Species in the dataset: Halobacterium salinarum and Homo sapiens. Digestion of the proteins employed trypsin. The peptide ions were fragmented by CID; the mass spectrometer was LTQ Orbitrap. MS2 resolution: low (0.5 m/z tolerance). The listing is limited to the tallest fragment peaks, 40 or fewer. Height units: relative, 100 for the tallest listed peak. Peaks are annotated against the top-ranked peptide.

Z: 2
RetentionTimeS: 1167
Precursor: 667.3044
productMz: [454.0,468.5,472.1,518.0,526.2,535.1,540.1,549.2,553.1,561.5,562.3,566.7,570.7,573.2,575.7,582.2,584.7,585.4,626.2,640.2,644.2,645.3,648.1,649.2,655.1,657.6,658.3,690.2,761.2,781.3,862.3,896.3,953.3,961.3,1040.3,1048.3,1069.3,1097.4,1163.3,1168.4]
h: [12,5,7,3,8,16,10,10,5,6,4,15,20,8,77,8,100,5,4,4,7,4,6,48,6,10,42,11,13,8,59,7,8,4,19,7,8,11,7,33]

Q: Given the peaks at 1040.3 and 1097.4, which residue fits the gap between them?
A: The interval measures 57.1 and matches glycine (G), residue mass 57.0.

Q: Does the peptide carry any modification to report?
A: No, none.

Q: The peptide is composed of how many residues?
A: The peptide has 14 residues.

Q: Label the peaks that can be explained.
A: 553.1: y6, 690.2: y7 +H, 761.2: y8 +A, 862.3: y9 +T, 961.3: y10 +V, 1048.3: y11 +S, 1163.3: y12 +D, 582.2: y12(2+), 472.1: b5, 573.2: b6 +T, 644.2: b7 +A, 781.3: b8 +H, 896.3: b9 +D, 953.3: b10 +G, 1040.3: b11 +S, 1097.4: b12 +G, 549.2: b12(2+), 1168.4: b13 +A, 584.7: b13(2+), 535.1: y6-18, 454.0: b5-18, 626.2: b7-18, 658.3: p-18(2+)

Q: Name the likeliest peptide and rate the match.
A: AVDSVTAHDGSGAF
Posterior probability: 99%

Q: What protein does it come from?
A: Translation initiation factor 2 subunit alpha (eif2a, Q9HRT8, Halobacterium salinarum), residues 244 to 257.